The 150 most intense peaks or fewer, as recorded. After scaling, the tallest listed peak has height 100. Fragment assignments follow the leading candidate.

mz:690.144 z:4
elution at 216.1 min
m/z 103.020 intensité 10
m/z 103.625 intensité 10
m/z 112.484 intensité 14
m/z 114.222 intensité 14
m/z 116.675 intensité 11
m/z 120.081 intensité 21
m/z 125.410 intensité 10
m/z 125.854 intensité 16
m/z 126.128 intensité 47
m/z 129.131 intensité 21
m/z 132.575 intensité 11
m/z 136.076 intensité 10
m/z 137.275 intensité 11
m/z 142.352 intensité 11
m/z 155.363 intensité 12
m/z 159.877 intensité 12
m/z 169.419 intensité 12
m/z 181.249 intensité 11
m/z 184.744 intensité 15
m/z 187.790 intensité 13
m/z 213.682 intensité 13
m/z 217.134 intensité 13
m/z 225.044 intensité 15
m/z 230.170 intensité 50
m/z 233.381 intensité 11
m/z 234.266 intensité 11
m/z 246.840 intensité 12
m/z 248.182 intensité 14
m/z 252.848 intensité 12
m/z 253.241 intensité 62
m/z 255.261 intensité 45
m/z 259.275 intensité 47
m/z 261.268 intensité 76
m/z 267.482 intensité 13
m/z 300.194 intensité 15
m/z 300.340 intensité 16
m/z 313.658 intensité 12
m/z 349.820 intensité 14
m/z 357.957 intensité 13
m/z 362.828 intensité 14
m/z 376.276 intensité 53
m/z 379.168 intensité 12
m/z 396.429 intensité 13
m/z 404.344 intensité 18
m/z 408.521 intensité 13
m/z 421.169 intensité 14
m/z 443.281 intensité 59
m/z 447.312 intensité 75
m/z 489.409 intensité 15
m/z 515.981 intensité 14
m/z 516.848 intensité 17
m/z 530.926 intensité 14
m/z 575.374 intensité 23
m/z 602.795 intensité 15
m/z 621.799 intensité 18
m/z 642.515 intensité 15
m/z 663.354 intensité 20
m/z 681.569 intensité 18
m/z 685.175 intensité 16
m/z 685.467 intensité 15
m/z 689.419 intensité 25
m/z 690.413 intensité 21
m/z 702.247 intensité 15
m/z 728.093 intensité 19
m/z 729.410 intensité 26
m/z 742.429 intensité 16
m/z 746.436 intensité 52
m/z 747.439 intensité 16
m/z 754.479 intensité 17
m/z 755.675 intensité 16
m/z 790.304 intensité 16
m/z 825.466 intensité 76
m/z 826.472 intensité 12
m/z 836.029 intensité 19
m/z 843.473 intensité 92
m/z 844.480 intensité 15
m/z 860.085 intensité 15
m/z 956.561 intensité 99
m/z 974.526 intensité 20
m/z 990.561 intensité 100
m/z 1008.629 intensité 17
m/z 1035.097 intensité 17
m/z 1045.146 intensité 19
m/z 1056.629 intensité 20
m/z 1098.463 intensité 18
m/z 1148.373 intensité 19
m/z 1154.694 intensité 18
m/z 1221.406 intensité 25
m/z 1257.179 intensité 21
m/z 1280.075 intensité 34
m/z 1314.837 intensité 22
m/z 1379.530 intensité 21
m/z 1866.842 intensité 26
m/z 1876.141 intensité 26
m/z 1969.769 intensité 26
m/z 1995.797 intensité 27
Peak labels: 376.276 y1+ +K[+229.1629], 447.312 y2+ +A, 575.374 y3+ +Q, 746.436 y5+ +GN, 990.561 y7+ +PF, 443.281 b2+ +[+229.1629]-VN, 742.429 b5+ +PTT, 843.473 b6+ +T, 956.561 b7+ +L, 1154.694 b9+ +VV, 729.410 y5-NH3+, 825.466 b6-H2O+, 300.194 int(VIS), 120.081 imm(F), 230.170 whole tag, 126.128 reporter ion, 129.131 reporter ion, 747.439 y5+ isotope, 826.472 b6-H2O+ isotope, 844.480 b6+ isotope
Candidate peptides:
  [+229.1629]-VNPTTTLVVISEIGNPFGNQAK[+229.1629] (prob. 0.90)
Mods: a TMT 6/10/11-plex tag on the N-terminus and a TMT 6/10/11-plex tag on K22
Calculated monoisotopic mass: 2756.5478 Da
Cleavages seen: 10 of 21
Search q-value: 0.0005
Taxon: Mytilus galloprovincialis
Residues the ladder does not order: V1-N2, P3-T5, I10-N15, P16-F17, G18-N19

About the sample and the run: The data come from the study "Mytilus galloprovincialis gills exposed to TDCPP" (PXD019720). The sample is from Mytilus galloprovincialis. Sample conditions: run type: fraction series; material: gills; mixed conditions: control, solvent control (acetone) and TDCPP 10 µg/L at 7 and 28 days; extract: high pH reversed-phase peptide fraction; fraction: fraction 8. enzyme=trypsin. Which instrument? LTQ Orbitrap Elite.